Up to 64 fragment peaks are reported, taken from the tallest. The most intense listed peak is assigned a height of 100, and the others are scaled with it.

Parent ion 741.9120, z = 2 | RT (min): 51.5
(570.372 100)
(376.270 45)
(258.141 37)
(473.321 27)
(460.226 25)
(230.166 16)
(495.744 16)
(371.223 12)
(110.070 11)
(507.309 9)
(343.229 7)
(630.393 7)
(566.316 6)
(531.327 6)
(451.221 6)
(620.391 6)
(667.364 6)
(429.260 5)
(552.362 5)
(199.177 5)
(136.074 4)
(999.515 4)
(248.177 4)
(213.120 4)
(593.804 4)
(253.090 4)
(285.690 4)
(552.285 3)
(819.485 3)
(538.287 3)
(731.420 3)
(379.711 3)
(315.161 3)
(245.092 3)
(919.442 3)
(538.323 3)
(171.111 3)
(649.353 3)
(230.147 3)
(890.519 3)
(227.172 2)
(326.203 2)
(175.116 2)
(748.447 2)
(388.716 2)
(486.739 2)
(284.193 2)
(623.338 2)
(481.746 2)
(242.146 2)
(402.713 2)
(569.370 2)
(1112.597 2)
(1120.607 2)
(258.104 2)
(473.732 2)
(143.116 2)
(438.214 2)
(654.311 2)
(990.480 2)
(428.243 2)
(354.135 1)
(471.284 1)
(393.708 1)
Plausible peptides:
1. SGIIIGAEGDPPK[TMT6plex] (99%)
Elemental formula: C63[13C]4H112N15[15N]O21
Theoretical neutral mass: 1481.8292 Da
Mass error: -13.3 ppm
Bonds covered: 6 of 12
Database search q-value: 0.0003
Precursor neutral mass: 1481.809 Da
Order taken from the database: S1-I3, G6-D10
Peak assignments:
(570.372 100) [y3]
(376.270 45) [y1]
(258.141 37) [b3]
(473.321 27) [y2]
(460.226 25) [unassigned]
(230.166 16) [whole tag]
(495.744 16) [unassigned]
(371.223 12) [b4]
(110.070 11) [unassigned]
(507.309 9) [unassigned]
(343.229 7) [a4]
(630.393 7) [unassigned]
(566.316 6) [unassigned]
(531.327 6) [unassigned]
(451.221 6) [unassigned]
(620.391 6) [unassigned]
(667.364 6) [unassigned]
(429.260 5) [unassigned]
(552.362 5) [y3-18]
(199.177 5) [II-28 internal]
(136.074 4) [unassigned]
(999.515 4) [y8]
(248.177 4) [unassigned]
(213.120 4) [unassigned]
(593.804 4) [unassigned]
(253.090 4) [unassigned]
(285.690 4) [unassigned]
(552.285 3) [unassigned]
(819.485 3) [unassigned]
(538.287 3) [unassigned]
(731.420 3) [unassigned]
(379.711 3) [unassigned]
(315.161 3) [unassigned]
(245.092 3) [unassigned]
(919.442 3) [unassigned]
(538.323 3) [unassigned]
(171.111 3) [GI internal]
(649.353 3) [unassigned]
(230.147 3) [a3]
(890.519 3) [unassigned]
(227.172 2) [II internal]
(326.203 2) [unassigned]
(175.116 2) [unassigned]
(748.447 2) [unassigned]
(388.716 2) [unassigned]
(486.739 2) [unassigned]
(284.193 2) [GII internal]
(623.338 2) [unassigned]
(481.746 2) [unassigned]
(242.146 2) [IGA internal]
(402.713 2) [unassigned]
(569.370 2) [unassigned]
(1112.597 2) [y9]
(1120.607 2) [unassigned]
(258.104 2) [GAE internal]
(473.732 2) [unassigned]
(143.116 2) [GI-28 internal]
(438.214 2) [unassigned]
(654.311 2) [unassigned]
(990.480 2) [unassigned]
(428.243 2) [unassigned]
(354.135 1) [unassigned]
(471.284 1) [unassigned]
(393.708 1) [unassigned]

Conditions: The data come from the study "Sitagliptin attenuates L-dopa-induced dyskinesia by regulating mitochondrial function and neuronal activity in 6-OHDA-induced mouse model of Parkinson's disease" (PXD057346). The analysed material came from Mus musculus. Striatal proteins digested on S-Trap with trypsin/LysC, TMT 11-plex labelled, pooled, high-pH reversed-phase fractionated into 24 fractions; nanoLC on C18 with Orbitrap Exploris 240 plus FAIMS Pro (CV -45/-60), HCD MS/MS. Experimental condition: run type: fraction series; material: striatum; mixed conditions: vehicle + L-dopa and sitagliptin + L-dopa; fraction: fraction 01. Cleaved with trypsin. Measured on Orbitrap Exploris 240 (HCD).